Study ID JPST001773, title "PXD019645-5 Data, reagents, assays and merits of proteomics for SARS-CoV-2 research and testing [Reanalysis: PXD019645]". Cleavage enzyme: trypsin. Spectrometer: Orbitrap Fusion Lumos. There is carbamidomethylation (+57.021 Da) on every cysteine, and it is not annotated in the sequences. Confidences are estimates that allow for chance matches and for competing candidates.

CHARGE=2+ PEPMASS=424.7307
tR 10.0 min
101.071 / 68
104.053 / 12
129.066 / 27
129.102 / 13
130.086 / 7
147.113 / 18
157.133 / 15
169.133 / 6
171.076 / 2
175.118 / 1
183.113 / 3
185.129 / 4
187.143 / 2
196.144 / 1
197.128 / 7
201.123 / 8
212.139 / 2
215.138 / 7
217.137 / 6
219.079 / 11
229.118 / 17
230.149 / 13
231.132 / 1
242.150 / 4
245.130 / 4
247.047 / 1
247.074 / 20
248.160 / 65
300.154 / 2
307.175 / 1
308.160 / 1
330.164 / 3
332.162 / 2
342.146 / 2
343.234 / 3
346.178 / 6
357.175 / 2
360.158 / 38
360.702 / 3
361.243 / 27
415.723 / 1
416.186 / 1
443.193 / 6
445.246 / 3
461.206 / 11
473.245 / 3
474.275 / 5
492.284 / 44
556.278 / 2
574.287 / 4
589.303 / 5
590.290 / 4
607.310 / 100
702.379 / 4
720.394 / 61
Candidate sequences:
1) GALDMLTK (confidence 0.99)
Formula: C36H65N9O12S
Theoretical neutral mass: 847.4473 Da
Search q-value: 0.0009
Residues the ladder does not order: G1-A2
Labelled peaks: 147.113 y1, 248.160 y2, 361.243 y3, 492.284 y4, 607.310 y5, 720.394 y6, 360.702 y6²⁺, 129.066 b2, 242.150 b3, 357.175 b4, 129.102 y1-H2O, 130.086 y1-NH3, 230.149 y2-H2O, 231.132 y2-NH3, 343.234 y3-H2O, 474.275 y4-H2O, 589.303 y5-H2O, 590.290 y5-NH3, 702.379 y6-H2O, 101.071 a2, 415.723 precursor-H2O²⁺, 157.133 int. AL-CO, 185.129 int. AL, 187.143 int. LT-CO, 197.128 int. LT-H2O, 201.123 int. LD-CO, 215.138 int. LT, 217.137 int. ML-CO, 219.079 int. DM-CO, 229.118 int. LD, 245.130 int. ML, 247.074 int. DM, 300.154 int. ALD, 346.178 int. MLT, 360.158 int. LDM, 461.206 int. DMLT, 473.245 int. LDML, 104.053 imm. M